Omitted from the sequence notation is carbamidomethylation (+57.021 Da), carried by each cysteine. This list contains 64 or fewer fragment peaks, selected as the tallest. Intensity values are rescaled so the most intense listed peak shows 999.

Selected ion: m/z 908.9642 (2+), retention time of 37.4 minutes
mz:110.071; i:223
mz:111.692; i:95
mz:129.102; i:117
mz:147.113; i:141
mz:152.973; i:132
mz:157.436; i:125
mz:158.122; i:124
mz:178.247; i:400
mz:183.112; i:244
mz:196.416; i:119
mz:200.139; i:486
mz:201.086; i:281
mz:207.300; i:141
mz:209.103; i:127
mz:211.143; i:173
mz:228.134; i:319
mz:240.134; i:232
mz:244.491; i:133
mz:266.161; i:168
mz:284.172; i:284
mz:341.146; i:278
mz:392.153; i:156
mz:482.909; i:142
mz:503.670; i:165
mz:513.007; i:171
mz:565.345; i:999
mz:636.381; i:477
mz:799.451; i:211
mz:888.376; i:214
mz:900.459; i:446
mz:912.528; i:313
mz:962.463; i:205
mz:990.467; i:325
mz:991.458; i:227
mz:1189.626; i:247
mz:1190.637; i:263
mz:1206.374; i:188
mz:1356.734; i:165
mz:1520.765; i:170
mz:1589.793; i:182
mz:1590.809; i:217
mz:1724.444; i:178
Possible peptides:
* QVAEEANYLYAPLAHK: high, 99%
Modifications: none
Monoisotopic mass: 1815.9155 Da
Precursor error: -0.9 ppm
Explained intensity: 54%
Bond coverage: 8 of 15
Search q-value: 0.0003
Order not fixed by the main ion series: Q1-V2, A3-A6, N7-Y8, P12-A14
What each peak is: 110.071 H immonium, 129.102 y1-H2O, 147.113 y1, 200.139 a2, 201.086 int(AE), 209.103 int(AH), 211.143 int(PL), 228.134 b2, 266.161 y2-H2O, 284.172 y2, 565.345 y5, 636.381 y6, 799.451 y7, 888.376 b8-NH3, 912.528 y8, 1189.626 y10, 1190.637 y10+i, 1589.793 y14, 1590.809 y14+i

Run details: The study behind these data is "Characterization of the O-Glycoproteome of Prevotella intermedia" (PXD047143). The sample analysed here came from Prevotella intermedia ATCC 25611 = DSM 20706. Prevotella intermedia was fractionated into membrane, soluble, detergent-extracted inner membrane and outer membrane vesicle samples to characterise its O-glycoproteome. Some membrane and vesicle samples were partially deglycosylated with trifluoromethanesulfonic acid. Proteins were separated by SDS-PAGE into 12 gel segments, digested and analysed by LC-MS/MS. Sample details: strain: ATCC 25611. Enzyme: trypsin. The spectra were recorded on Orbitrap Fusion Lumos.